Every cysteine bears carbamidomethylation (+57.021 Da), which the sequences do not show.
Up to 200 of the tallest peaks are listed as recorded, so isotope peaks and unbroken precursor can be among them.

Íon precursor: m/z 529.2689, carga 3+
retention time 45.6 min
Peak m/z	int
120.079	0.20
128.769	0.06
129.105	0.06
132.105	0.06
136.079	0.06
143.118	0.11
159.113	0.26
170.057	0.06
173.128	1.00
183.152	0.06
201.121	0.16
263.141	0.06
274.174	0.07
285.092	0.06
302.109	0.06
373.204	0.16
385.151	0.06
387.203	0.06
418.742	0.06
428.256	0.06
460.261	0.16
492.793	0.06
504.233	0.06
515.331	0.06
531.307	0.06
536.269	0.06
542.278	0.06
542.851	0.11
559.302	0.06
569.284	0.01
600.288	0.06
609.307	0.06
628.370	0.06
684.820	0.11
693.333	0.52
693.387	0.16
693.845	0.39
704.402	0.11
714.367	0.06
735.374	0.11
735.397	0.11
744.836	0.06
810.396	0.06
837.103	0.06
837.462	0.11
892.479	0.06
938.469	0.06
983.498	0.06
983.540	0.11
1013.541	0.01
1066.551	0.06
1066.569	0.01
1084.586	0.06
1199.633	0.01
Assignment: SIWDTFTAKYPEK (very strong, 99%)
Modified residues: none
Formula: C75H108N16O22
Bond coverage: 7 of 12
Protein: Beta-glucosidase 13 (VIT_13s0064g01660, D7T2U5)
Position in protein: 60-72
Organism: Vitis vinifera
Measured neutral mass: 1584.785 Da
Order not shown by the fragments: S1-I2, F6-T7, A8-K9, P11-K13
Peak identities: 120.079 is imm(F), 136.079 is imm(Y), 173.128 is a2, 201.121 is b2, 302.109 is internal WD, 373.204 is y3, 387.203 is b3, 536.269 is y4, 600.288 is y10++, 684.820 is y11-NH3++, 693.333 is y11++, 693.845 is y11++ 13C, 735.397 is y6, 983.540 is y8, 1066.551 is y9-H2O, 1084.586 is y9

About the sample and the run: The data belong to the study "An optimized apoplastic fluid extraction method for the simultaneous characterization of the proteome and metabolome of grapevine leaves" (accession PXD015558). The sample is from Vitis vinifera. Recorded for this sample: material: leaf apoplastic fluid; extract: apoplastic proteins, methanol/ammonium acetate precipitated, in-gel trypsin digest. Proteins were cut into peptides with trypsin. The instrument used was TripleTOF 6600.